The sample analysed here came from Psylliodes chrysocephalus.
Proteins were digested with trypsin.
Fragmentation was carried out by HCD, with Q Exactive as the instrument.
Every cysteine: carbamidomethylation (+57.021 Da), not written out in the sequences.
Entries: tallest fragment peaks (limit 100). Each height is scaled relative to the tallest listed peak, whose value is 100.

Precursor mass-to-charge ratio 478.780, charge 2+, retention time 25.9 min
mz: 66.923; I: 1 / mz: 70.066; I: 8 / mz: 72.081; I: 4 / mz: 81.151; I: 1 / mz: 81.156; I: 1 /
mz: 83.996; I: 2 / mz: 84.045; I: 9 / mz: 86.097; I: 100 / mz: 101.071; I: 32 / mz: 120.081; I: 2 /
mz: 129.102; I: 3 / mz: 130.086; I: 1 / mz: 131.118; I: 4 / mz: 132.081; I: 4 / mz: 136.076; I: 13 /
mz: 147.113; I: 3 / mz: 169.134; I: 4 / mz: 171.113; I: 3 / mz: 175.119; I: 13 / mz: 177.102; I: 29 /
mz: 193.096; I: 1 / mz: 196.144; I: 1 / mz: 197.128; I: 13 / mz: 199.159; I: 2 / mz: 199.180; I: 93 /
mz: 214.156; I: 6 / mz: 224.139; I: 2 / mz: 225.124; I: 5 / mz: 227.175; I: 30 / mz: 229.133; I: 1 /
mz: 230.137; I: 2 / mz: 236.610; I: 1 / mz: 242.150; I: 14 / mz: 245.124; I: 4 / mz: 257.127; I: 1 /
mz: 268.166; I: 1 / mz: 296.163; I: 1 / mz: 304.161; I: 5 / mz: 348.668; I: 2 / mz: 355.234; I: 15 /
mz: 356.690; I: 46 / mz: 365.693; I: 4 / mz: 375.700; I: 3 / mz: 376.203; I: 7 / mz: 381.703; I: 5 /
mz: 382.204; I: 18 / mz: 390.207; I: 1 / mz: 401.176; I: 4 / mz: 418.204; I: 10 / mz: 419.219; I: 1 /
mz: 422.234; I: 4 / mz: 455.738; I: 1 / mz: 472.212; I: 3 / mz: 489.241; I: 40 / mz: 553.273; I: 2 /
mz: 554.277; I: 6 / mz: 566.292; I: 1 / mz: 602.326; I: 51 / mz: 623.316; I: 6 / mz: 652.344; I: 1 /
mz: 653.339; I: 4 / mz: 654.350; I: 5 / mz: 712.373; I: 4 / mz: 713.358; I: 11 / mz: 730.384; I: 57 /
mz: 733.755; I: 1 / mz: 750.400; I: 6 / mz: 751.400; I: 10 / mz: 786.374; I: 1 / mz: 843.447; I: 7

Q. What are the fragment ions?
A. 175.12: y1, 304.16: y2, 418.20: y3, 489.24: y4, 245.12: y4^2+, 602.33: y5, 730.38: y6, 365.69: y6^2+, 422.23: y7^2+, 227.18: b2, 355.23: b3, 401.18: y3-NH3, 472.21: y4-NH3, 236.61: y4-NH3^2+, 712.37: y6-H2O, 713.36: y6-NH3, 356.69: y6-H2O^2+, 199.18: a2, 214.16: int LQ-CO, 242.15: int LQ, 84.05: immonium E-H2O, 86.10: immonium L/I, 101.07: immonium Q

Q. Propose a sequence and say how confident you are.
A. LLQLANER
Probability: 0.99

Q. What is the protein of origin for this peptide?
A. Spectrin alpha chain (PSYICH_LOCUS6512, A0A9P0G8J2), residues 1059 to 1066.